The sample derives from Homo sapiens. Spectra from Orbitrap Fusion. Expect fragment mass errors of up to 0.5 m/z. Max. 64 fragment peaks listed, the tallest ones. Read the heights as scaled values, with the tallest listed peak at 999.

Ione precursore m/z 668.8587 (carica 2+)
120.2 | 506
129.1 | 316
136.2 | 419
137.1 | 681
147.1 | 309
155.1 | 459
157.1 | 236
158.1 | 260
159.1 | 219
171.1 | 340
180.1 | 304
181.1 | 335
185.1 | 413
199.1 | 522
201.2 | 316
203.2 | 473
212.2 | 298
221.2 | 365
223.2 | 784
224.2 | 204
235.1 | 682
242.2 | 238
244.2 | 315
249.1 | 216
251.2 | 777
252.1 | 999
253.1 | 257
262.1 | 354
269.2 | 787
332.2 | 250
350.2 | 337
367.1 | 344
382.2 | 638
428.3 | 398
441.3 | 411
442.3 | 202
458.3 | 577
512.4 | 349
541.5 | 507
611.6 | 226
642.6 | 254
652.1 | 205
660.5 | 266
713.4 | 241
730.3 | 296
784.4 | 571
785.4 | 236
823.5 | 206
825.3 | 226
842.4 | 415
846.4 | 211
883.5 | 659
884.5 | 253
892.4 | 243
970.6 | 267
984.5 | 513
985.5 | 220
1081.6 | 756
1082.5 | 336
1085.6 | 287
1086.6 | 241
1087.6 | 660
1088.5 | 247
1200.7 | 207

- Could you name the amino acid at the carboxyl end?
  Lysine, symbol K.

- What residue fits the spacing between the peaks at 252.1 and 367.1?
  The observed gap, 115.0, agrees with the residue mass of aspartate (D), 115.0.

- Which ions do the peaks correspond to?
  155.1 -> y1 +K(+8.01), 212.2 -> y2 +G, 269.2 -> y3 +G, 382.2 -> y4 +I, 823.5 -> y9, 970.6 -> y10 +F, 1085.6 -> y11 +D, 252.1 -> b2 +NH, 367.1 -> b3 +D, 842.4 -> b8, 137.1 -> y1-18, 251.2 -> y3-18, 235.1 -> b2-17, 825.3 -> b8-17, 120.2 -> imm(F), 1086.6 -> y11 iso1

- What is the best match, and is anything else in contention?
  NHDFSAGLIIGGK(+8.01)
Match confidence: high

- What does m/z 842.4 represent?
  The ion at m/z 842.4 is b8, corresponding to the first 8 residues (NHDFSAGL), charge 1+.

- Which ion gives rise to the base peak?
  m/z 252.1 corresponds to b2, i.e. the first 2 residues (NH), charge 1+.